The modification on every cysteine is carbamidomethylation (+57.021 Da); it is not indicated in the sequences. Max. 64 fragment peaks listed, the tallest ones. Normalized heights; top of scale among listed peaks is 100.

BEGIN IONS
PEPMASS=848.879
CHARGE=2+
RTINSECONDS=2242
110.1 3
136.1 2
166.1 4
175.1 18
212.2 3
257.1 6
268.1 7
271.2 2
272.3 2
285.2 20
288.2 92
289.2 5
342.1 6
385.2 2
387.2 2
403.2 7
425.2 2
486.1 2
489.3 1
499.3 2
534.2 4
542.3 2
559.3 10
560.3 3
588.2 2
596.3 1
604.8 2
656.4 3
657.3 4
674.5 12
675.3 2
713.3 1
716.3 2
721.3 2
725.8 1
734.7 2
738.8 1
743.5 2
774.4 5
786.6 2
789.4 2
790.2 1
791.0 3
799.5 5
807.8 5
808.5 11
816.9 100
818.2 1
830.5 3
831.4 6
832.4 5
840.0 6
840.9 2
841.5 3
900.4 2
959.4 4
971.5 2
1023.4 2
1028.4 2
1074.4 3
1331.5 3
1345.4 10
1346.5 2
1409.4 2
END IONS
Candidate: FHGM(+15.99)YQQDDRDIR (confidence 99%)
Explained intensity: 49%
Bonds covered: 8 of 12
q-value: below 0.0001
Neutral mass: 1695.743 Da
Peaks accounted for: 175.1: y1, 288.2: y2, 403.2: y3, 559.3: y4, 674.5: y5, 789.4: y6, 285.2: b2, 342.1: b3, 1023.4: b8, 1409.4: b11, 271.2: y2-NH3, 385.2: y3-H2O, 542.3: y4-NH3, 656.4: y5-H2O, 657.3: y5-NH3, 268.1: b2-NH3, 257.1: a2, 840.0: prec-H2O^2, 110.1: imm. H, 136.1: imm. Y, 560.3: y4 13C, 675.3: y5 13C

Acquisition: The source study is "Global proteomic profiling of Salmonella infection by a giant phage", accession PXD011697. Biological source: Salmonella phage SPN3US. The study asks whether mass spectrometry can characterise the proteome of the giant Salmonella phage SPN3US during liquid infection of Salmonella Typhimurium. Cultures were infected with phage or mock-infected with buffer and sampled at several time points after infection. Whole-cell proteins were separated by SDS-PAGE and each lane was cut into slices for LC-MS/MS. enzyme=trypsin. Instrument of acquisition: Orbitrap Fusion Lumos. Fragment m/z values are accurate only to about 0.5.